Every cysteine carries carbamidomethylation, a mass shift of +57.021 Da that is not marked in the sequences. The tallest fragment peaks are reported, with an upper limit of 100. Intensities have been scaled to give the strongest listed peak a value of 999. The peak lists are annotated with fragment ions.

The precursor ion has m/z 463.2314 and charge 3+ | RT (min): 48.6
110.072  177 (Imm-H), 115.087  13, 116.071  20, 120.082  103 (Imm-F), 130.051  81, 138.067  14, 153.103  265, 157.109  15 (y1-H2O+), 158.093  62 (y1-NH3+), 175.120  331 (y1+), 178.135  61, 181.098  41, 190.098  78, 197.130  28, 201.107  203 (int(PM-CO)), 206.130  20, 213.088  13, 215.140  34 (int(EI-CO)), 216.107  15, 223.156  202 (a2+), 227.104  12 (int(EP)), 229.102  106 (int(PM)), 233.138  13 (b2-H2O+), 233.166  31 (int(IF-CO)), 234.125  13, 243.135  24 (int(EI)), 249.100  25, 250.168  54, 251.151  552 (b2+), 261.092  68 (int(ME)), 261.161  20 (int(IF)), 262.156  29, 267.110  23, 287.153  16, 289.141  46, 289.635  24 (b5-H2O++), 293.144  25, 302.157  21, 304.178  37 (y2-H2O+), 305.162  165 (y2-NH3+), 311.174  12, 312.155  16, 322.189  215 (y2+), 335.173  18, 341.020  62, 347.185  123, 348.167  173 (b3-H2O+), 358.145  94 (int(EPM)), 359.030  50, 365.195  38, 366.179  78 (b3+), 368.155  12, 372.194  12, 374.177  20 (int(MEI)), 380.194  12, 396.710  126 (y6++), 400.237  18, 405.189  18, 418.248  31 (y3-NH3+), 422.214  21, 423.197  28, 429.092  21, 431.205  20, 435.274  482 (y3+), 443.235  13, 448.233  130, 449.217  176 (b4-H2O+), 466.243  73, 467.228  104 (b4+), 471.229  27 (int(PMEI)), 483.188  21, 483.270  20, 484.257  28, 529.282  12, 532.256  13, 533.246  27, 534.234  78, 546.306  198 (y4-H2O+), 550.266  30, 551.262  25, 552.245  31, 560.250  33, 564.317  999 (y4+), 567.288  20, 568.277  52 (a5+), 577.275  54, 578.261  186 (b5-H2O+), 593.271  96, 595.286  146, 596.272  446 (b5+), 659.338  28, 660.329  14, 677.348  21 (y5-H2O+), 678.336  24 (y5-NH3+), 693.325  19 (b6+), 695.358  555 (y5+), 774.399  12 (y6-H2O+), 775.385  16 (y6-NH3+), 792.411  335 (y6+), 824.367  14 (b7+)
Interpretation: HLN[+0.9840]TEPMEIFR
Estimated confidence: 0.95
Calculated monoisotopic mass: 1386.6602 Da | Mass error: +8.8 ppm | Matched intensity: 74% | Cleavages seen: 9 of 10 | Residues the ladder does not order: H1-L2

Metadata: Species sampled: Homo sapiens. The peptides come from proteins digested with trypsin. The spectra were recorded with HCD fragmentation.